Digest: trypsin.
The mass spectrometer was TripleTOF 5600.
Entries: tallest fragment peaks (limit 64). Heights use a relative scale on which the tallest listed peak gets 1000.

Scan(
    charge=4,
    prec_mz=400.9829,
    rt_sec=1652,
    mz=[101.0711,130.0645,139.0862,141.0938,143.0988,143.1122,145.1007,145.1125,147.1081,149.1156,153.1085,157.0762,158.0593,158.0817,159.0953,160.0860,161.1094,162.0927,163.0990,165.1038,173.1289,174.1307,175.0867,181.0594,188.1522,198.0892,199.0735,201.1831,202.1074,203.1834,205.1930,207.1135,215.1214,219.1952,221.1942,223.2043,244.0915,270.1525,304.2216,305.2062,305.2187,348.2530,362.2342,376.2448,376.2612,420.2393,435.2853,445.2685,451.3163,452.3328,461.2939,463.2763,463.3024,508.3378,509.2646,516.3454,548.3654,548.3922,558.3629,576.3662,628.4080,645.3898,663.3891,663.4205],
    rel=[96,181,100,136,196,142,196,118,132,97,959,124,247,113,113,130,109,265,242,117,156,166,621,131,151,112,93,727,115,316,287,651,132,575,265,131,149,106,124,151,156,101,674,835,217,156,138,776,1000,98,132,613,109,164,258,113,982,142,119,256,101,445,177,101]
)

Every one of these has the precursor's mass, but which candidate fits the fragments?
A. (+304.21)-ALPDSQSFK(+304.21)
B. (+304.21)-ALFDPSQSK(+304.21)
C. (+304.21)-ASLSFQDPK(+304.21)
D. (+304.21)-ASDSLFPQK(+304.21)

Result: C, (+304.21)-ASLSFQDPK(+304.21).

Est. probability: 0.99
Annotated peaks:
- 451.3163: y1
- 548.3654: y2
- 376.2448: b1
- 463.2763: b2
- 576.3662: b3
- 663.3891: b4
- 445.2685: b2-H2O
- 645.3898: b4-H2O
- 348.2530: a1
- 435.2853: a2
- 101.0711: immonium Q